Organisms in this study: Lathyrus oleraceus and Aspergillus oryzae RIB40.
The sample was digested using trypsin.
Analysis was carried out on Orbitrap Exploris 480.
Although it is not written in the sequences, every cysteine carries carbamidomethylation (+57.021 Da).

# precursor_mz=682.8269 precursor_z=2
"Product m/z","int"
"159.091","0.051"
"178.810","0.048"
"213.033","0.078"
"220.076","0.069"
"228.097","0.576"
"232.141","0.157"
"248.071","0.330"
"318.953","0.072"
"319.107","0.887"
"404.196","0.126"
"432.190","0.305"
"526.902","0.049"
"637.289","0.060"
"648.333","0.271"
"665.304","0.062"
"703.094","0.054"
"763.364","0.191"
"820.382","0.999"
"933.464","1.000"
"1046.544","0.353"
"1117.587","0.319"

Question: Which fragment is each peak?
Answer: 232.141 [y2+ +GR], 648.333 [y6+], 763.364 [y7+ +D], 820.382 [y8+ +G], 933.464 [y9+ +I], 1046.544 [y10+ +I], 1117.587 [y11+ +A], 248.071 [b2+ +SC], 319.107 [b3+ +A], 432.190 [b4+ +I], 220.076 [a2+], 404.196 [a4+]

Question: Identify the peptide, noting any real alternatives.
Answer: SCAIIGDSITDGR
Confidence: high, 99%
Competing matches: none found

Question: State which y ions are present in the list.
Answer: y2, y6, y7, y8, y9, y10 and y11.

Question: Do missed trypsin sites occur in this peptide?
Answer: No missed cleavages.